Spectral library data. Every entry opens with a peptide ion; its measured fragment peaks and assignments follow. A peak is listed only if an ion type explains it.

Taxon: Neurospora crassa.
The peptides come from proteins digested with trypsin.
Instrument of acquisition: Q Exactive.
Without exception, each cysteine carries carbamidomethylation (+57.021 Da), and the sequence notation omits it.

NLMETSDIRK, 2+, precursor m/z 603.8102
104.0530	19	imm M
112.0870	13	imm R-NH3
129.1030	35	y1-H2O+
130.0860	12	y1-NH3+
147.1130	23	y1+
200.1400	100	a2+
228.1350	39	b2+
359.1770	14	b3+
416.2980	48	y3+
490.2500	4	y8++
719.4060	31	y6+
848.4500	32	y7+
961.4730	4	y8-H2O+
979.4900	43	y8+
Assignment confidence: 99%

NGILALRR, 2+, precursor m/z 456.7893
112.0880	19	imm R-NH3
144.0770	13	a2+
158.0930	13	y1-NH3+
172.0720	73	b2+
175.1200	100	y1+
257.1610	12	a3+
285.1570	37	b3+
314.7170	10	y5++
399.7720	9	y7++
427.2790	13	y3-NH3+
448.2790	21	prec-NH3++
454.3160	9	internal LALR
498.3160	31	y4-NH3+
515.3450	14	y4+
611.4010	43	y5-NH3+
628.4280	20	y5+
Assignment confidence: 99%

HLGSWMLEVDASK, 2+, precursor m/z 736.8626
104.0540	28	imm M
110.0720	100	imm H
129.1030	40	y1-H2O+
130.0870	15	y1-NH3+
147.1130	21	y1+
159.0780	5	internal AS
159.0920	9	imm W
223.1560	63	a2+
234.1460	17	y2+
243.1320	5	internal LE
251.1510	51	b2+
290.1610	10	b3-H2O+
305.1830	14	y3+
420.2110	10	y4+
502.2420	11	y5-NH3+
519.2750	8	y5+
648.3200	6	y6+
712.3230	9	b6+
761.4000	7	y7+
825.3990	7	b7+
954.4430	7	b8+
1078.5160	12	y9+
1222.5670	10	y11+
Assignment confidence: 99%

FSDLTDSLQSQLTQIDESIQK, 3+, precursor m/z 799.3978
101.0720	31	imm Q
120.0810	100	imm F
129.1030	35	y1-H2O+
130.0870	16	y1-NH3+
147.1130	15	y1+
207.1130	19	a2+
235.1080	26	b2+
257.1610	17	y2-H2O+
258.1450	26	y2-NH3+
275.1710	18	y2+
329.1840	13	internal SLQ
332.1260	22	b3-H2O+
350.1350	41	b3+
388.2580	10	y3+
435.2250	9	a4+
445.1970	8	internal DLTD
463.2200	8	b4+
475.2910	24	y4+
604.3320	20	y5+
719.3600	39	y6+
748.3140	12	b7-H2O+
766.3270	12	b7+
832.4430	29	y7+
943.4720	11	y8-NH3+
960.5050	14	y8+
1061.5520	31	y9+
Assignment confidence: 99%